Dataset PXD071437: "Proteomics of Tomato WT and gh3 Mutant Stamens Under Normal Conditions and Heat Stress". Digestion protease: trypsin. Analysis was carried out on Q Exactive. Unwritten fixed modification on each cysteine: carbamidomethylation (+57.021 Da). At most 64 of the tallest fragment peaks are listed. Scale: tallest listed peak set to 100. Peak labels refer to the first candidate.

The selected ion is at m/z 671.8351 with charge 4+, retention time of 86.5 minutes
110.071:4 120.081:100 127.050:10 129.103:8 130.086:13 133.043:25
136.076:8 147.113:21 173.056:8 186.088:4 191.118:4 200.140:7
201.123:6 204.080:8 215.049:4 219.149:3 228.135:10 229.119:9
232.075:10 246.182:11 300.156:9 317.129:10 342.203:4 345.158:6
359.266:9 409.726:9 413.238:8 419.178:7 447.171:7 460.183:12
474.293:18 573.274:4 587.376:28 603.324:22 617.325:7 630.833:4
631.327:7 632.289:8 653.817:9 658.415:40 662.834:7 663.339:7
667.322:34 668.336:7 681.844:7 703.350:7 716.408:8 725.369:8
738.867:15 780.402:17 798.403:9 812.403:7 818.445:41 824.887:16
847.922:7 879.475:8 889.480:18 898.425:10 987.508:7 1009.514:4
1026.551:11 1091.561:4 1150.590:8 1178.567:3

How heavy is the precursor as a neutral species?
2683.311 Da; that is (m/z − 1.00728) times 4.

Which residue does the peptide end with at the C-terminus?
Lysine, i.e. K.

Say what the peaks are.
147.113 is y1 +K, 246.182 is y2 +V, 359.266 is y3 +L, 474.293 is y4 +D, 587.376 is y5 +L, 658.415 is y6 +A, 818.445 is y7 +C, 409.726 is y7++, 889.480 is y8 +A, 1150.590 is y11 +GGF, 173.056 is b2 +GD, 345.158 is b7++, 1178.567 is b11, 653.817 is b12++ +Q, 703.350 is b13++ +V, 824.887 is b16++ +EGG, 898.425 is b17++ +F, 129.103 is y1-H2O, 130.086 is y1-NH3, 186.088 is int. GQ, 200.140 is int. VQ-CO, 201.123 is int. VE-CO, 204.080 is int. AC-CO, 228.135 is int. VQ, 229.119 is int. VE, 232.075 is int. AC, 300.156 is int. ALD, 342.203 is int. LDL, 413.238 is int. ALDL, 110.071 is imm. H, 120.081 is imm. F, 133.043 is imm. C(cam)

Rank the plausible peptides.
GDPPHGQDKFVQVEGGFACALDLVK
Reliability: confident, 99%

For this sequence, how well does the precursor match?
The theoretical value, m/z 671.8339, yields a relative error of +1.8 ppm.

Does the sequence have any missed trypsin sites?
Yes: after K9 (1 in all).